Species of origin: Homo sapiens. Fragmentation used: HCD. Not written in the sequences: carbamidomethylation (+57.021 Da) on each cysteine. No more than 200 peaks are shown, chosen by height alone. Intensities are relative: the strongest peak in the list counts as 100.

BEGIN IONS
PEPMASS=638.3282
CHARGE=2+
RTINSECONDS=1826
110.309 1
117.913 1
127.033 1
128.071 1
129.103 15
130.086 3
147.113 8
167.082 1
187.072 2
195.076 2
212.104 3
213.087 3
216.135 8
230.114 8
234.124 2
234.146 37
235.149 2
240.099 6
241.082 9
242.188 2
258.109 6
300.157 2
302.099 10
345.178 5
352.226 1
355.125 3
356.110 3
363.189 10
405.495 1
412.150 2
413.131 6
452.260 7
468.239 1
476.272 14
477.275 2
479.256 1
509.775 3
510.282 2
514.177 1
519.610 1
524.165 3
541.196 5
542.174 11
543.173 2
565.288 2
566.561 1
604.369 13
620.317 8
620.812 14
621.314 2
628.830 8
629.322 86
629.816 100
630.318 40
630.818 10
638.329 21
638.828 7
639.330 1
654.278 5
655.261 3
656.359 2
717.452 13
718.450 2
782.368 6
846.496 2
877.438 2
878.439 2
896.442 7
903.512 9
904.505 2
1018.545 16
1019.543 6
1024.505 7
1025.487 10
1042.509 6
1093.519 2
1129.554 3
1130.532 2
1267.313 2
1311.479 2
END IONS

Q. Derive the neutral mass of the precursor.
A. With 1.00728 as the proton mass, (m/z − 1.00728) × 2 = 1274.642 Da.

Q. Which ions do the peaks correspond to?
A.
ion	m/z
y1 +K	147.113
y2 +S	234.146
y3 +E	363.189
y4 +I	476.272
y5 +K	604.369
y6 +L	717.452
y7 +E	846.496
y8 +G	903.512
y8^2+	452.260
y9 +N(+0.98)	1018.545
y9^2+	509.775
b2 +QE	258.109
b9	1042.509
y1-H2O	129.103
y1-NH3	130.086
y2-H2O	216.135
y3-H2O	345.178
y10-H2O^2+	565.288
b2-H2O	240.099
b2-NH3	241.082
b3-H2O	355.125
b3-NH3	356.110
b4-H2O	412.150
b4-NH3	413.131
b5-H2O	541.196
b5-NH3	542.174
b6-H2O	654.278
b6-NH3	655.261
b7-H2O	782.368
b8-NH3	896.442
b9-H2O	1024.505
b9-NH3	1025.487
a2	230.114
precursor-H2O^2+	629.322
precursor-NH3^2+	629.816
precursor^2+	638.329
internal GE	187.072
internal LK	242.188
internal GEL	300.157
internal EN(+0.98)G	302.099
y2 isotope	235.149
y4 isotope	477.275
y9^2+ isotope	510.282
b5-NH3 isotope	543.173
precursor-NH3^2+ isotope	630.318
precursor-NH3^2+ 2nd isotope	630.818
precursor^2+ isotope	638.828
precursor^2+ 2nd isotope	639.330
y6 isotope	718.450
y9 isotope	1019.543

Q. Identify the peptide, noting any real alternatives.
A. QEN(+0.98)GELKIESK (99%)

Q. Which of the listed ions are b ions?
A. b2 and b9.

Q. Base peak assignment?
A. Ion: precursor-NH3^2+. m/z: 629.816. Corresponds to the whole peptide after loss of ammonia.

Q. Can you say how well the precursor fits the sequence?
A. Error +5.0 ppm vs. calculated m/z 638.3250.

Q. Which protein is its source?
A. UDP-glucuronic acid decarboxylase 1 (UXS1, Q8NBZ7), residues 44 to 54.